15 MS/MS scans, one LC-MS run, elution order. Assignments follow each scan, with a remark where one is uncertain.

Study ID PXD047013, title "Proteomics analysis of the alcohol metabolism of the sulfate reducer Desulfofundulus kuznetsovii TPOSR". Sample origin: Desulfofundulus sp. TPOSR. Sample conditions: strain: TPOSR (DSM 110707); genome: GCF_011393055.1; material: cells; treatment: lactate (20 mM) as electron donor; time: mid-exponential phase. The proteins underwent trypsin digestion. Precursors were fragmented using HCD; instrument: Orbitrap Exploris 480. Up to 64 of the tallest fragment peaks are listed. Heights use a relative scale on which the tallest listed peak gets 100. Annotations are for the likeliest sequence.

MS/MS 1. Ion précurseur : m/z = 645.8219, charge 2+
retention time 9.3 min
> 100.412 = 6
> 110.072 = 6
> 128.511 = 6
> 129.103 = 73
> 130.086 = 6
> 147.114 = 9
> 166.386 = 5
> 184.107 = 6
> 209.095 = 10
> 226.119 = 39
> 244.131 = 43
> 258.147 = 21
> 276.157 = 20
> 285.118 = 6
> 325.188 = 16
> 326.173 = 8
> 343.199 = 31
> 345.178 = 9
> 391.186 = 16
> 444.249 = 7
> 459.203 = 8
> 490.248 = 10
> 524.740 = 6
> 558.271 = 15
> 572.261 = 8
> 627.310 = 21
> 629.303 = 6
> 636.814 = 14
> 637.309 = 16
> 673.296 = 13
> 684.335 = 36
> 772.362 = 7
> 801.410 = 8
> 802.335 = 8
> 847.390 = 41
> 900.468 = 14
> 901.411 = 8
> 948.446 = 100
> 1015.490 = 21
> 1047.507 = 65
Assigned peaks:
* 147.114 = y1
* 276.157 = y2
* 391.186 = y3
* 490.248 = y4
* 627.310 = y5
* 684.335 = y6
* 847.390 = y7
* 948.446 = y8
* 1047.507 = y9
* 244.131 = b2
* 343.199 = b3
* 444.249 = b4
* 900.468 = b8
* 1015.490 = b9
* 129.103 = y1-H2O
* 130.086 = y1-NH3
* 258.147 = y2-H2O
* 226.119 = b2-H2O
* 325.188 = b3-H2O
* 326.173 = b3-NH3
* 636.814 = prec-H2O++
* 637.309 = prec-NH3++
* 459.203 = internal TYGH
* 110.072 = imm H
Best match: DKVTYGHVN(deam)EK
P(correct): 0.99
Modifications: deamidation on N9

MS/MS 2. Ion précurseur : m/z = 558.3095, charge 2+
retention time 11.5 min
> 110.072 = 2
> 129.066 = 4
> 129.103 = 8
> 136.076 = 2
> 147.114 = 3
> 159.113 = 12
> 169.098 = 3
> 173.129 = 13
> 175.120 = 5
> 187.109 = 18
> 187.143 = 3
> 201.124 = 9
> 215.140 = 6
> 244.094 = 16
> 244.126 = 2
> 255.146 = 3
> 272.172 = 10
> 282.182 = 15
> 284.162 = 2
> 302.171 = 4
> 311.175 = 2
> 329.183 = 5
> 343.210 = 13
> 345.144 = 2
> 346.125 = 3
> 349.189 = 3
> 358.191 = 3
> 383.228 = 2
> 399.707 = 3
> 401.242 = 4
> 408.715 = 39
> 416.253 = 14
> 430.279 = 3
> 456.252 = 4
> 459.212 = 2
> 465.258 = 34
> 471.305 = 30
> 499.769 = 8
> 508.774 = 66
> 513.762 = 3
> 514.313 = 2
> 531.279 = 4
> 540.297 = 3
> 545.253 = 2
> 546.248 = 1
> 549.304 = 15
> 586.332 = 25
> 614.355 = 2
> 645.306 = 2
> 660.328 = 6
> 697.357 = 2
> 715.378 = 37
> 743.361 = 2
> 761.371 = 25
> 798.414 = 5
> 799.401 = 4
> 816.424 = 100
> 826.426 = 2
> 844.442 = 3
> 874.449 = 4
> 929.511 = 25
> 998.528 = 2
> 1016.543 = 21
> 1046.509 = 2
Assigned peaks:
* 175.120 = y1
* 343.210 = y3
* 471.305 = y4
* 586.332 = y5
* 715.378 = y6
* 358.191 = y6++
* 816.424 = y7
* 408.715 = y7++
* 929.511 = y8
* 465.258 = y8++
* 1016.543 = y9
* 508.774 = y9++
* 187.109 = b2
* 401.242 = b4
* 645.306 = b6
* 349.189 = y6-H2O++
* 798.414 = y7-H2O
* 799.401 = y7-NH3
* 399.707 = y7-H2O++
* 456.252 = y8-H2O++
* 998.528 = y9-H2O
* 499.769 = y9-H2O++
* 169.098 = b2-H2O
* 282.182 = b3-H2O
* 383.228 = b4-H2O
* 159.113 = a2
* 549.304 = prec-H2O++
* 173.129 = internal SI-CO
* 187.143 = internal IT-CO
* 201.124 = internal SI
* 215.140 = internal IT
* 284.162 = internal SIT-H2O
* 302.171 = internal SIT
* 346.125 = internal TED
* 459.212 = internal ITED
Best match: VSITEDKVS(-h2o)R
P(correct): 0.90
Modifications: dehydration on S9

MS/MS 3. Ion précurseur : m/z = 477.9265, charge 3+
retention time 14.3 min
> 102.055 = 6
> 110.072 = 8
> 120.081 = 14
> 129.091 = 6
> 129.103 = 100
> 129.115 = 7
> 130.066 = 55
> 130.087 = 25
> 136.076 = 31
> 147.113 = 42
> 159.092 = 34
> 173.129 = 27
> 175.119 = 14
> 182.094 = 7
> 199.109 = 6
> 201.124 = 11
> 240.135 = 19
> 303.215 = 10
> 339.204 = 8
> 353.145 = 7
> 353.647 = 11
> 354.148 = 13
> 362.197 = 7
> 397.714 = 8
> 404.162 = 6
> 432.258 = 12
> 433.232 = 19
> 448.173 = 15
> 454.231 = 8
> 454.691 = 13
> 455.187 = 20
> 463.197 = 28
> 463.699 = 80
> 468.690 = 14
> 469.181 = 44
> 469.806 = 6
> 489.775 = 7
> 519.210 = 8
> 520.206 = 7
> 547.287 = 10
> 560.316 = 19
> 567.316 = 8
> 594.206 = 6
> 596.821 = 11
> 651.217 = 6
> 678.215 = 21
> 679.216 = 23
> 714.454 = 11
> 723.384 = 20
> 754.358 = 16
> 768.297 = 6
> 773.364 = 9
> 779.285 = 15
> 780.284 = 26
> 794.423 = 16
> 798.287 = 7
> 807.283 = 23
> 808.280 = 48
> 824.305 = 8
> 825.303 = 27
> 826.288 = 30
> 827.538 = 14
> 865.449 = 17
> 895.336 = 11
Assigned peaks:
* 175.119 = y1
* 303.215 = y2
* 432.258 = y3
* 560.316 = y4
* 723.384 = y5
* 362.197 = y5++
* 794.423 = y6
* 397.714 = y6++
* 865.449 = y7
* 433.232 = y7++
* 489.775 = y8++
* 547.287 = y9++
* 596.821 = y10++
* 240.135 = b2
* 339.204 = b3
* 454.231 = b4
* 567.316 = b5
* 102.055 = imm E
* 129.115 = imm R
* 136.076 = imm Y
Best match: (pyro)-EKVDIAAYQEKR
P(correct): 0.60

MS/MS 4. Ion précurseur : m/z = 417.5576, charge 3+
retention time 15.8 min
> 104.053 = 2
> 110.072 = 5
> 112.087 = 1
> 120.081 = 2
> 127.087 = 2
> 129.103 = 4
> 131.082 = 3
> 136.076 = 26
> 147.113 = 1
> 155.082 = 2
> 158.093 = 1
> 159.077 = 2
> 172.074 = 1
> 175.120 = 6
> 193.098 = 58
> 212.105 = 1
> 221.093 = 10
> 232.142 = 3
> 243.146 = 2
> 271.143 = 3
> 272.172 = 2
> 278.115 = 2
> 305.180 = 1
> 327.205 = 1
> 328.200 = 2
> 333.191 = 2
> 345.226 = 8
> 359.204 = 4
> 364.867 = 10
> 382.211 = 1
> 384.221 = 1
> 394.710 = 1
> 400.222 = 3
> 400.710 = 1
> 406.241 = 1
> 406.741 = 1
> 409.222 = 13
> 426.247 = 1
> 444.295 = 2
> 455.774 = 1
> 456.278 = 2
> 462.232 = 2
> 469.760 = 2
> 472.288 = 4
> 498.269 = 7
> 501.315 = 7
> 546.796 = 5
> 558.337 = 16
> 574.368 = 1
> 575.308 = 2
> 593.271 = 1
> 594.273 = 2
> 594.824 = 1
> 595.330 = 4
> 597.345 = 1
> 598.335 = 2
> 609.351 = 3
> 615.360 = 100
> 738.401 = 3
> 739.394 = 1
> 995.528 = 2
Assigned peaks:
* 175.120 = y1
* 272.172 = y2
* 359.204 = y3
* 472.288 = y4
* 609.351 = y5
* 305.180 = y5++
* 738.401 = y6
* 426.247 = y7++
* 469.760 = y8++
* 995.528 = y9
* 498.269 = y9++
* 546.796 = y10++
* 364.867 = y10+++
* 575.308 = y11++
* 159.077 = b2
* 158.093 = y1-NH3
* 131.082 = a2
* 110.072 = imm H
* 112.087 = imm R-NH3
Best match: TGPGSIEHLSPR
P(correct): 0.90
Modifications: none

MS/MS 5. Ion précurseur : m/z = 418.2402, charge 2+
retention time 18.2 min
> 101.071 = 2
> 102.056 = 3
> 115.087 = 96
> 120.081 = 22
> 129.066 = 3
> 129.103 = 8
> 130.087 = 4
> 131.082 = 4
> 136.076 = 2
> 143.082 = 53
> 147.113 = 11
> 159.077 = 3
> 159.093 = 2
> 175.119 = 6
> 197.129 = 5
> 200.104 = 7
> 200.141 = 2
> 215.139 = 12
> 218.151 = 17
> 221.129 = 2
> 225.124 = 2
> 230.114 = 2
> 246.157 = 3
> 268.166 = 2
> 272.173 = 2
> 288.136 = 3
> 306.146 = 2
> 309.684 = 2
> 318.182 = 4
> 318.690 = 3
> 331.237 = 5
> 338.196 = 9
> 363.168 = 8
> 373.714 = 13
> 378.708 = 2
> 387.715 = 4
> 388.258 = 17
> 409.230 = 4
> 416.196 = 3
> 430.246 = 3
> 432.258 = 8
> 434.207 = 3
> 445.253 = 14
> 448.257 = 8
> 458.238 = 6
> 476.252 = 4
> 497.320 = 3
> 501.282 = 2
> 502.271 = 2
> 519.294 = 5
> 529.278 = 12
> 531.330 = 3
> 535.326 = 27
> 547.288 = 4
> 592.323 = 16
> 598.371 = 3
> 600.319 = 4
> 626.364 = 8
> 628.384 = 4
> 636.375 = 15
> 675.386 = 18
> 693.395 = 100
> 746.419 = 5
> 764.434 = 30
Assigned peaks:
* 147.113 = y1
* 218.151 = y2
* 331.237 = y3
* 388.258 = y4
* 535.326 = y5
* 268.166 = y5++
* 636.375 = y6
* 318.690 = y6++
* 693.395 = y7
* 764.434 = y8
* 143.082 = b2
* 200.104 = b3
* 129.103 = y1-H2O
* 130.087 = y1-NH3
* 200.141 = y2-H2O
* 309.684 = y6-H2O++
* 675.386 = y7-H2O
* 338.196 = y7-H2O++
* 746.419 = y8-H2O
* 373.714 = y8-H2O++
* 600.319 = b7-H2O
* 115.087 = a2
* 409.230 = prec-H2O++
* 101.071 = internal AG-CO
* 129.066 = internal AG
* 131.082 = internal GT-CO
* 159.077 = internal GT
* 230.114 = internal AGT
* 288.136 = internal GTF-H2O
* 306.146 = internal GTF
* 318.182 = internal FGL
* 363.168 = internal GTFG
* 120.081 = imm F
Best match: AAGTFGLAK
P(correct): 0.99
Modifications: none

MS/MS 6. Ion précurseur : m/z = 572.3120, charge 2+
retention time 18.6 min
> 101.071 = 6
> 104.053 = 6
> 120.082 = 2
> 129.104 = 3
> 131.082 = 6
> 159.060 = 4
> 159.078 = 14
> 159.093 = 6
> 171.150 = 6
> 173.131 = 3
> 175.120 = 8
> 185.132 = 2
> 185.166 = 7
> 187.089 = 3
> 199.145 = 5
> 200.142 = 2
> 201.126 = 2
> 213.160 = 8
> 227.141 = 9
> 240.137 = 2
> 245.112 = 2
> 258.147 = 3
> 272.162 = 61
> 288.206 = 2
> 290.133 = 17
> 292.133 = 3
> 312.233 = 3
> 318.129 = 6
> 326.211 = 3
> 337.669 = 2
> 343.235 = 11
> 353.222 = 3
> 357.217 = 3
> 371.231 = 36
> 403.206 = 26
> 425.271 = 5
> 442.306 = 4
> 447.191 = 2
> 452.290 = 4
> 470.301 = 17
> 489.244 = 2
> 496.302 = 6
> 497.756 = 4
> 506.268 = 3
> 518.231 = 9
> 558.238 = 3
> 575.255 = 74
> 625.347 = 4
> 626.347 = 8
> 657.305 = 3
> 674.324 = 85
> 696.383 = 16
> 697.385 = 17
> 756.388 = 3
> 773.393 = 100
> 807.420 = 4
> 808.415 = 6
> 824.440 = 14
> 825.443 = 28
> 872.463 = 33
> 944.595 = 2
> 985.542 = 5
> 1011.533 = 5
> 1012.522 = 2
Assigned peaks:
* 175.120 = y1
* 403.206 = y4
* 518.231 = y5
* 575.255 = y6
* 674.324 = y7
* 337.669 = y7++
* 773.393 = y8
* 872.463 = y9
* 985.542 = y10
* 159.078 = b2
* 272.162 = b3
* 371.231 = b4
* 470.301 = b5
* 657.305 = y7-NH3
* 353.222 = b4-H2O
* 452.290 = b5-H2O
* 131.082 = a2
* 343.235 = a4
* 442.306 = a5
* 171.150 = internal VV-CO
* 185.166 = internal LV-CO
* 199.145 = internal VV
* 213.160 = internal LV
Best match: SALVVVGDGNGR
P(correct): 0.99
Modifications: none

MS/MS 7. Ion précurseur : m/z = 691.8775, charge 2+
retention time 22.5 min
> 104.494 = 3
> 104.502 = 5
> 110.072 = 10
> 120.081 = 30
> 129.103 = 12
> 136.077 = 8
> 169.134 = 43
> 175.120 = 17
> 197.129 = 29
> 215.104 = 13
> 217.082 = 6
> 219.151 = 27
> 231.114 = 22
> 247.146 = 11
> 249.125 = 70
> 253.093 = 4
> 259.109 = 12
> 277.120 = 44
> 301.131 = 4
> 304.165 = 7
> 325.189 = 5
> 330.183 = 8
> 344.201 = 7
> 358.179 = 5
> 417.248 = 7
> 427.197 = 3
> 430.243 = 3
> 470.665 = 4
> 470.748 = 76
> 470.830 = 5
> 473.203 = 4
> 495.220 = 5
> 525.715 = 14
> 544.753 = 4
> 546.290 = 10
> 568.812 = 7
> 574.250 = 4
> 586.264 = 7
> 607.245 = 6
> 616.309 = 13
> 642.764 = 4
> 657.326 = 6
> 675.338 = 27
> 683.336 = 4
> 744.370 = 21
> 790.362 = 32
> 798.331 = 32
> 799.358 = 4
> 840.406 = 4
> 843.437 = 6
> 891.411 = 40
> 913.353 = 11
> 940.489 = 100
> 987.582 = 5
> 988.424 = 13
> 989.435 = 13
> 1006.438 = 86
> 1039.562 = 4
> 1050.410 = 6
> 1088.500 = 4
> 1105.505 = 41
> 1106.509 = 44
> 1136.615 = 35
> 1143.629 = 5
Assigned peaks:
* 175.120 = y1
* 430.243 = y4
* 616.309 = y6
* 744.370 = y7
* 843.437 = y8
* 940.489 = y9
* 470.748 = y9++
* 1039.562 = y10
* 1136.615 = y11
* 568.812 = y11++
* 247.146 = b2
* 344.201 = b3
* 219.151 = a2
* 325.189 = internal PVQ
* 120.081 = imm F
Best match: FVPVPVQGESAPR
P(correct): 0.99
Modifications: none

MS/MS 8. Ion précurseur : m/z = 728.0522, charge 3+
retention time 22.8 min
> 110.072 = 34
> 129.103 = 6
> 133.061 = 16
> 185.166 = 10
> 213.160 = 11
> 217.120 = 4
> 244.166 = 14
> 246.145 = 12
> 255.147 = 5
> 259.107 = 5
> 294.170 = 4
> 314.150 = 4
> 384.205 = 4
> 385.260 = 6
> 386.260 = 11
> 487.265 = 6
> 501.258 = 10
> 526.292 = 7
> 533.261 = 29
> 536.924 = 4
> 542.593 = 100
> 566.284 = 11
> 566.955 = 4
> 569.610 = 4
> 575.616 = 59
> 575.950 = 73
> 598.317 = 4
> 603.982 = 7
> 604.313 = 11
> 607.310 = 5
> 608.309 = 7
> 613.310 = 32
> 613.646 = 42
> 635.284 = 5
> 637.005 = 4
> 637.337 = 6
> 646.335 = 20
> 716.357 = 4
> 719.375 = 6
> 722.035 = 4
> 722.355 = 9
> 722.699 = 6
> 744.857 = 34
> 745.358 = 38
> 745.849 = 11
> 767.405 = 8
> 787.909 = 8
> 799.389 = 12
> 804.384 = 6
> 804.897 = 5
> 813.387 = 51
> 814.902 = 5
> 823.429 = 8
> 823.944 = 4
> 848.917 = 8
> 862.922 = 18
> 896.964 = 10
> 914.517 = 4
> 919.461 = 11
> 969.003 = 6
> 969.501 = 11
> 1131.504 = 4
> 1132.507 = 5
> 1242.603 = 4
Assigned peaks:
* 133.061 = y1
* 246.145 = y2
* 294.170 = b2
* 767.405 = b6
* 384.205 = b6++
* 501.258 = b8++
* 608.309 = b10++
* 744.857 = b13++
* 813.387 = b14++
* 862.922 = b15++
* 919.461 = b16++
* 969.003 = b17++
* 533.261 = y10-NH3++
* 823.429 = y15-H2O++
* 804.384 = b14-H2O++
* 722.035 = prec-H2O+++
* 110.072 = imm H
* 745.358 = b13++ 13C
* 969.501 = b17++ 13C
Best match: HRPQFTPHVDTGDHVIVIN
P(correct): 0.90
Modifications: none

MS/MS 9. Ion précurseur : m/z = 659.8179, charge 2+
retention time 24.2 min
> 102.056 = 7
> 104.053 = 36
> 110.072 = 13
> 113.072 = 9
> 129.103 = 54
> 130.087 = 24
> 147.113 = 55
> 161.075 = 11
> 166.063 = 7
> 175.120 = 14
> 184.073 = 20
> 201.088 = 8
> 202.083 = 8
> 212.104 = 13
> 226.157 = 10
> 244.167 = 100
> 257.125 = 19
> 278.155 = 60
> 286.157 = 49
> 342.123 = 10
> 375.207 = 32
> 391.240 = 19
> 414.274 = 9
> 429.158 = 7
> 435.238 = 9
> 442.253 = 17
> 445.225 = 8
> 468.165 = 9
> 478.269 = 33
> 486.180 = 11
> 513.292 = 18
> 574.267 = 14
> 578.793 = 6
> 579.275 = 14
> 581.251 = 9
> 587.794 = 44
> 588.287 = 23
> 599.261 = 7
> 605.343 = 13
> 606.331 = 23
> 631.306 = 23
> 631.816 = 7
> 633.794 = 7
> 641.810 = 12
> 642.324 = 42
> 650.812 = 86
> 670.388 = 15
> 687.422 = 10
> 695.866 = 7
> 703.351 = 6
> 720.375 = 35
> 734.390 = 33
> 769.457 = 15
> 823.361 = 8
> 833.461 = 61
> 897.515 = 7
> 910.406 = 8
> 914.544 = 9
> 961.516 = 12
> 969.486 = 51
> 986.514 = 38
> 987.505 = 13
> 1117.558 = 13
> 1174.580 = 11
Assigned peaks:
* 147.113 = y1
* 278.155 = y2
* 391.240 = y3
* 478.269 = y4
* 606.331 = y5
* 720.375 = y6
* 833.461 = y7
* 986.514 = y8
* 1117.558 = y9
* 1174.580 = y10
* 587.794 = y10++
* 631.306 = y11++
* 202.083 = b3
* 486.180 = b5
* 599.261 = b6
* 129.103 = y1-H2O
* 130.087 = y1-NH3
* 703.351 = y6-NH3
* 969.486 = y8-NH3
* 578.793 = y10-H2O++
* 579.275 = y10-NH3++
* 184.073 = b3-H2O
* 468.165 = b5-H2O
* 581.251 = b6-H2O
* 823.361 = b8-H2O
* 650.812 = prec-H2O++
* 342.123 = internal GMH(ox)
* 429.158 = internal SGMH(ox)
* 104.053 = imm M
* 110.072 = imm H
Best match: GSGMH(ox)LNQSLMK
P(correct): 0.99
Modifications: oxidation on H5

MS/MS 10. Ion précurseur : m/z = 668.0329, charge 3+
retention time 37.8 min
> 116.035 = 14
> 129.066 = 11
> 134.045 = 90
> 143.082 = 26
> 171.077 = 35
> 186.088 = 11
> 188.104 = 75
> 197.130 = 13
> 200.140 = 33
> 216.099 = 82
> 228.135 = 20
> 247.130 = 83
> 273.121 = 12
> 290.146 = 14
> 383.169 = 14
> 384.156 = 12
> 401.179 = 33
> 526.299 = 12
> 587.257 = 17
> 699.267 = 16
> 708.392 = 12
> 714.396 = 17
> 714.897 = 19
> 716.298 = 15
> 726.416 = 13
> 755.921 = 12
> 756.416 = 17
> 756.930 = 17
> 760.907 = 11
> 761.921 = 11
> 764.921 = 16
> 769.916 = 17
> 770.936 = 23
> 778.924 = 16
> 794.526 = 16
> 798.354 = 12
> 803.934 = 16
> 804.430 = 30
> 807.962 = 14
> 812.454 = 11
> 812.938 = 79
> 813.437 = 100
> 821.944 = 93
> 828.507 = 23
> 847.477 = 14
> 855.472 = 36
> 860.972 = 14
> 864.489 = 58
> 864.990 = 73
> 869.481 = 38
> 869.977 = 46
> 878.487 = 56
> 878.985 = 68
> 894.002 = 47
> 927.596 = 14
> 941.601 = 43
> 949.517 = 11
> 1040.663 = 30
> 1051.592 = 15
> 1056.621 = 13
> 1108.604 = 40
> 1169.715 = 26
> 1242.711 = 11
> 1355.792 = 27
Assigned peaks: -
Best match: no reliable match

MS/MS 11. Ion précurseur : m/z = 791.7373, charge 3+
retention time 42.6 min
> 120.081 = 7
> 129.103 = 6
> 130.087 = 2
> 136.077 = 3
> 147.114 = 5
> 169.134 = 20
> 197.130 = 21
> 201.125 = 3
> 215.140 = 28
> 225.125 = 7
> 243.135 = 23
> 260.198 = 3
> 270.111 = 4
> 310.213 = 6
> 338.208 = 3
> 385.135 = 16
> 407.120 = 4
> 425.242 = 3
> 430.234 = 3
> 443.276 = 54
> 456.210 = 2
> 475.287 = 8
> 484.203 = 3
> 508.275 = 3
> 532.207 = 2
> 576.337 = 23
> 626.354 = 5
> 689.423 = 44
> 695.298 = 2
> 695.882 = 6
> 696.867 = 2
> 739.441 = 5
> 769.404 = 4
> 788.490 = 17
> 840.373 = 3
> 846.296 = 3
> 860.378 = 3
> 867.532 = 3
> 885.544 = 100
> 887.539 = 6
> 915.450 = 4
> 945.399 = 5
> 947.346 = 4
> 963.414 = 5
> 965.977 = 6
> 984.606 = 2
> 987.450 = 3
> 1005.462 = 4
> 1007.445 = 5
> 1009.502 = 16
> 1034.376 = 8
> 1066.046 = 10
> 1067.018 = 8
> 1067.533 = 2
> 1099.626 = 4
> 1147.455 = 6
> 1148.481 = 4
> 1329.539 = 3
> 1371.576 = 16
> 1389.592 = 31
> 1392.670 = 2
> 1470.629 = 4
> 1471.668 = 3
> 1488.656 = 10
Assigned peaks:
* 147.114 = y1
* 260.198 = y2
* 475.287 = y5
* 576.337 = y6
* 689.423 = y7
* 788.490 = y8
* 885.544 = y9
* 443.276 = y9++
* 984.606 = y10
* 1099.626 = y11
* 915.450 = y17++
* 965.977 = y18++
* 1009.502 = y19++
* 1066.046 = y20++
* 243.135 = b2
* 1005.462 = b8
* 1389.592 = b12
* 1488.656 = b13
* 129.103 = y1-H2O
* 130.087 = y1-NH3
* 201.125 = y4-NH3++
* 867.532 = y9-H2O
* 225.125 = b2-H2O
* 338.208 = b3-H2O
* 425.242 = b4-H2O
* 840.373 = b7-H2O
* 987.450 = b8-H2O
* 1371.576 = b12-H2O
* 1470.629 = b13-H2O
* 215.140 = a2
* 169.134 = internal VP-CO
* 197.130 = internal VP
* 270.111 = internal PGD
* 310.213 = internal PVI
* 385.135 = internal PGDD
* 484.203 = internal PGDDV
* 120.081 = imm F
* 136.077 = imm Y
Best match: ELLSTYEFPGDDVPVITGSALK, carrying a sodium ion in place of a proton (+21.982 Da) at an undetermined site
P(correct): 0.90

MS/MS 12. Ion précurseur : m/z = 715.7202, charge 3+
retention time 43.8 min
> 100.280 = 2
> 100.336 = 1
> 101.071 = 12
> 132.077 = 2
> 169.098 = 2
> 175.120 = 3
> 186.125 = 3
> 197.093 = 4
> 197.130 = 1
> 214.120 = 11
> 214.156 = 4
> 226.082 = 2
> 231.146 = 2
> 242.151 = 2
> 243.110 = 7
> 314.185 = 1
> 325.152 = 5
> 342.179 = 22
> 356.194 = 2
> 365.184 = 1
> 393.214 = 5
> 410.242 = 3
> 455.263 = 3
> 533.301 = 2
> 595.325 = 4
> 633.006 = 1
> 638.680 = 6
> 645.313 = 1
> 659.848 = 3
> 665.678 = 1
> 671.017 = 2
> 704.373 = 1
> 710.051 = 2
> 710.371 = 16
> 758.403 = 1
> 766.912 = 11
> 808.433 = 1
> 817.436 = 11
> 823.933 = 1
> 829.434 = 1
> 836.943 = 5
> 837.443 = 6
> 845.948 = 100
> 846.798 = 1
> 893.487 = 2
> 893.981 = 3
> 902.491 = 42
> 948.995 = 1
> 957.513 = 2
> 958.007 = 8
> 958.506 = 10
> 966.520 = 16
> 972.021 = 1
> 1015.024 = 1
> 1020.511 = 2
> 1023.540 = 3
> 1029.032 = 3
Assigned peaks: -
Best match: no peptide assigned

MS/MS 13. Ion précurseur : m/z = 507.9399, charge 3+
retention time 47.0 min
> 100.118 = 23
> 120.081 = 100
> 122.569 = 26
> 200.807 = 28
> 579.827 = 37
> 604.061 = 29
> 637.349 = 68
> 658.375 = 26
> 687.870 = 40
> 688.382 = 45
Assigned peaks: -
Best match: not identified

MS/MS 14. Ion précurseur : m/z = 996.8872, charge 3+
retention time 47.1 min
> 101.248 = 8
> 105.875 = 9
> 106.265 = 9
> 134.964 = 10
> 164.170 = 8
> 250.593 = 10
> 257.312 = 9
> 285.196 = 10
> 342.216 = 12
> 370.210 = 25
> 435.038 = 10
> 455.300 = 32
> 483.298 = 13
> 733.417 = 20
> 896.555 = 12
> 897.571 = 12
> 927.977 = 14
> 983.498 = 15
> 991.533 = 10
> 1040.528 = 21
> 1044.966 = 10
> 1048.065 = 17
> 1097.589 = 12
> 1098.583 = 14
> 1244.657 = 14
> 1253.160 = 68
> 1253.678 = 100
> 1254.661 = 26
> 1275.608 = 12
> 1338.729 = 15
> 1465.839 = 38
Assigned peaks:
* 896.555 = y8
* 1465.839 = y13
* 733.417 = y13++
* 1048.065 = y19++
* 1097.589 = y20++
* 1253.160 = y23++
* 370.210 = b5
* 483.298 = b6
* 342.216 = y6-NH3++
* 1244.657 = y23-NH3++
* 455.300 = a6
Best match: AAGLGLPTIVLQSGEDPHYTAPVLADIIR at M+1
P(correct): 0.60

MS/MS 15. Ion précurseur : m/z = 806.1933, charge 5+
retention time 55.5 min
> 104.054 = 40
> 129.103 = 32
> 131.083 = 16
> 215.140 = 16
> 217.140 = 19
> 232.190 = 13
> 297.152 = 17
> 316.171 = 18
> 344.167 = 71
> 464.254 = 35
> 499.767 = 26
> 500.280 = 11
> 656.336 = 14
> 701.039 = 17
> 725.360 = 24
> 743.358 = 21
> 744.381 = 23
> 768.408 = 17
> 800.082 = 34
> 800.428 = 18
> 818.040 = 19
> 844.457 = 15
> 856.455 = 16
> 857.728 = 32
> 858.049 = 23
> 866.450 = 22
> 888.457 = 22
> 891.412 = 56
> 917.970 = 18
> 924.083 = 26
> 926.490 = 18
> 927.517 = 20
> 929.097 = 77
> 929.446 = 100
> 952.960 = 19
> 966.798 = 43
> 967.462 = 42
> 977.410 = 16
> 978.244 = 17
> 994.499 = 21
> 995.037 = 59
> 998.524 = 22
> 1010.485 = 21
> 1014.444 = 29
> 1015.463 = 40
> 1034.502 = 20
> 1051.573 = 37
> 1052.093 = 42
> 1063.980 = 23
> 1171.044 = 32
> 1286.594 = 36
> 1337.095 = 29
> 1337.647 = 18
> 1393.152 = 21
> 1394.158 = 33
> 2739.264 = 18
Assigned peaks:
* 344.167 = y3
* 1014.444 = y19++
* 1063.980 = y20++
* 1171.044 = y22++
* 857.728 = y24+++
* 891.412 = y25+++
* 1393.152 = y26++
* 929.097 = y26+++
* 966.798 = y27+++
* 1010.485 = y28+++
* 656.336 = b7
* 743.358 = b8
* 856.455 = b9
* 998.524 = b11
* 725.360 = b8-H2O
* 131.083 = a2
* 316.171 = internal AMI
* 104.054 = imm M
Best match: SALQNAASIAAMILTTETLVAEKPEKEKDTGMGGGMPPM plus a calcium ion in place of two protons (+37.947 Da), site not determined
P(correct): 0.40